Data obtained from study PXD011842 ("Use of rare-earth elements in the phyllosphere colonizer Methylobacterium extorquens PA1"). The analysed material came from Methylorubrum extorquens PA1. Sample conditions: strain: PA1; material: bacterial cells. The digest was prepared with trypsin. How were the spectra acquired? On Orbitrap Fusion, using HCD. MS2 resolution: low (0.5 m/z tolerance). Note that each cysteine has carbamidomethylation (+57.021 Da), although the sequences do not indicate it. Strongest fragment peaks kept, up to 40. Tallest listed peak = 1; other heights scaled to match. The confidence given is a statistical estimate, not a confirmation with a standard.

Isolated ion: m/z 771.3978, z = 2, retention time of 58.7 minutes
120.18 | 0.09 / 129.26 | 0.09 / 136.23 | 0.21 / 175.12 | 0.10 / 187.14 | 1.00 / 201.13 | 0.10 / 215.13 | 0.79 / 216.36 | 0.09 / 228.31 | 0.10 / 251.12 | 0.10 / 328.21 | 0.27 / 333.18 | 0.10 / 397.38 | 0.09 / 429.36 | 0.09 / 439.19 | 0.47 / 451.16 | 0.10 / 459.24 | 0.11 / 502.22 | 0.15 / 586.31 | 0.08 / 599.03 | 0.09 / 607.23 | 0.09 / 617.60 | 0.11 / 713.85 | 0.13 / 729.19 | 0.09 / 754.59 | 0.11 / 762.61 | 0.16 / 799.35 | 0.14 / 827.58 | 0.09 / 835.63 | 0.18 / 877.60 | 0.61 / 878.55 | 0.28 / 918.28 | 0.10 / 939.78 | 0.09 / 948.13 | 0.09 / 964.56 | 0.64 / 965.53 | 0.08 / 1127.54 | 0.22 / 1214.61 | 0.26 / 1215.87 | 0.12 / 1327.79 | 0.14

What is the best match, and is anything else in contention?
TILSYSPYDNVAAK (almost certain, 99%)

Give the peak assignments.
129.26 is y1-18; 136.23 is immonium Y; 187.14 is a2; 201.13 is y2-17; 215.13 is b2; 328.21 is b3; 397.38 is b4-18; 439.19 is y8^2; 502.22 is y5; 599.03 is y11-18^2; 617.60 is y6; 877.60 is y8; 878.55 is y8 iso1; 964.56 is y9; 965.53 is y9 iso1; 1127.54 is y10; 1214.61 is y11; 1327.79 is y12

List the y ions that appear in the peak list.
y5, y6, y8, y9, y10, y11 and y12.